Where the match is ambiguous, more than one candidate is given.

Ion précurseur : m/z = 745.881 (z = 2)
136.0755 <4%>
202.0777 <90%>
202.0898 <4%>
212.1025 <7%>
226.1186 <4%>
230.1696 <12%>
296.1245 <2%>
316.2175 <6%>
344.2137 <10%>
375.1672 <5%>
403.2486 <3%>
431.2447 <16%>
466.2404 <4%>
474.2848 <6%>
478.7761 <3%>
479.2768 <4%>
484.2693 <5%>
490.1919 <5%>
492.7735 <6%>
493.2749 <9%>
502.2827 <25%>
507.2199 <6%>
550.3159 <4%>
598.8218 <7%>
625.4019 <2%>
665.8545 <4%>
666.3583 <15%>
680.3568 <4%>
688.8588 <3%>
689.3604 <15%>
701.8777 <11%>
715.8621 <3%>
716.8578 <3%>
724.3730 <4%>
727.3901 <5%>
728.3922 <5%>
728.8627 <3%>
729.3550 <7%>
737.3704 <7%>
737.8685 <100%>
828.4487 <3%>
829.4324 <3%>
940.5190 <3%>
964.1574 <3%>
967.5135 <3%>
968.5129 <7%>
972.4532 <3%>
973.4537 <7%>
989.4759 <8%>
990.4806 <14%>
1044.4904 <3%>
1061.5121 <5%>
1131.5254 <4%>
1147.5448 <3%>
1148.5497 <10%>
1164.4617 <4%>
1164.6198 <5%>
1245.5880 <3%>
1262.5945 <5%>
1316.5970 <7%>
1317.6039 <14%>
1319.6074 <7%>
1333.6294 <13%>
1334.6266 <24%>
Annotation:
- b3, 502.2827
- b2, 431.2447
- whole tag, 230.1696
- b1, 344.2137
- y8, 989.4759
- p-NH3++, 737.3704
- y4, 507.2199
- a1, 316.2175
- a3, 474.2848
- b7++, 492.7735
- b3-H2O, 484.2693
- int(PNY), 375.1672
- y4-NH3, 490.1919
- b5, 727.3901
- imm(Y), 136.0755
- b7-NH3, 967.5135
- a2, 403.2486
- y8-NH3, 972.4532
- y10, 1147.5448
- b6, 828.4487
- y2, 296.1245
Peptide matches:
  [+229.1629]-NSAPQTRPNYN | 99%
Mods: a TMT 6/10/11-plex tag on the N-terminus
Formula: C60[13C]4H100N19[15N]O21
Monoisotopic mass: 1489.7476 Da
Matched intensity: 24%
Bonds covered: 7 of 10
Source protein: Prolyl-tRNA synthetase (EU348_08325, A0A411DLE5)
Measured neutral mass: 1489.747 Da
Residues whose order the peaks leave open: P4-Q5, P8-N9, Y10-N11

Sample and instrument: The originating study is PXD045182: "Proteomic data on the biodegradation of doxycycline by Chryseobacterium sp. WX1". Organism: Chryseobacterium sp. P567. Enzyme used for proteolysis: trypsin. Tandem mass spectra were obtained on Orbitrap Exploris 480 by means of HCD fragmentation.